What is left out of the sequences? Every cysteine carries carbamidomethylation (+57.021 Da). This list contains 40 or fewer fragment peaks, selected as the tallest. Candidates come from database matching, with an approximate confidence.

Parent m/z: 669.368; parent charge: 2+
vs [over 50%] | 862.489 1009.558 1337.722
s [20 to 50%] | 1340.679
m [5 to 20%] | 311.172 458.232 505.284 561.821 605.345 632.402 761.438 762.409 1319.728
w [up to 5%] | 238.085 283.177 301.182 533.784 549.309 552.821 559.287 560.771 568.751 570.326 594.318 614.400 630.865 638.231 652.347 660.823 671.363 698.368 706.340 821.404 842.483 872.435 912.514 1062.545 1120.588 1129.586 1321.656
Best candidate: GASIFTEK(+86.04)TVAK, 70%; GASIFTEKTVAK(+86.04), 10%
Observed mass: 1336.721 Da
Fragment annotation, assuming the first: [(1009.558, "y(8)"), (862.489, "y(7)"), (632.402, "y(5)"), (505.284, "y(8)(2+)"), (761.438, "y(6)"), (311.172, "b(4)-H2O"), (458.232, "b(5)-H2O"), (561.821, "y(9)(2+)"), (605.345, "y(10)(2+)"), (706.340, "b(7)"), (552.821, "y(9)-H2O(2+)"), (559.287, "b(6)-H2O"), (1120.588, "b(10)")]

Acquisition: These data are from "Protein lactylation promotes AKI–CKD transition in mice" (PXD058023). In terms of species, the sample is from Mus musculus. Conditions of this sample: material: kidney. Enzyme used for proteolysis: trypsin. Instrument | timsTOF Pro. The peak lists were processed by MaxQuant, which moves fragments of known charge to their 1+ m/z.